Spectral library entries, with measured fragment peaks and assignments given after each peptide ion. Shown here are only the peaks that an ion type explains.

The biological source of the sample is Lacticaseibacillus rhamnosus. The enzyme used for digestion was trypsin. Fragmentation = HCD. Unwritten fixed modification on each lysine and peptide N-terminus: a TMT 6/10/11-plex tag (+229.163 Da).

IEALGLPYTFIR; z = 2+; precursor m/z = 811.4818
120.081 211 imm(F)
175.119 543 y1+
230.170 948 whole tag
271.177 137 y2-NH3+
315.260 430 a1+
343.254 607 b1+
344.161 193 internal PYT-H2O
362.171 193 internal PYT
472.298 580 b2+
543.334 402 b3+
656.419 351 b4+
713.441 529 b5+
796.434 418 y6+
798.528 207 a6+
802.474 132 precursor-H2O++
826.524 999 b6+
966.540 433 y8+
1150.661 380 y10+
1279.705 533 y11+
Confidence: 99%

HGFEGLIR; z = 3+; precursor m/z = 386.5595
120.081 999 imm(F)
175.119 367 y1+
184.118 532 b1++
212.629 130 b2++
230.171 215 whole tag
271.177 107 y2-NH3+
288.204 270 y2+
367.229 255 b1+
424.250 685 b2+
458.308 682 y4+
569.342 204 y5-H2O+
587.351 445 y5+
Confidence: 99%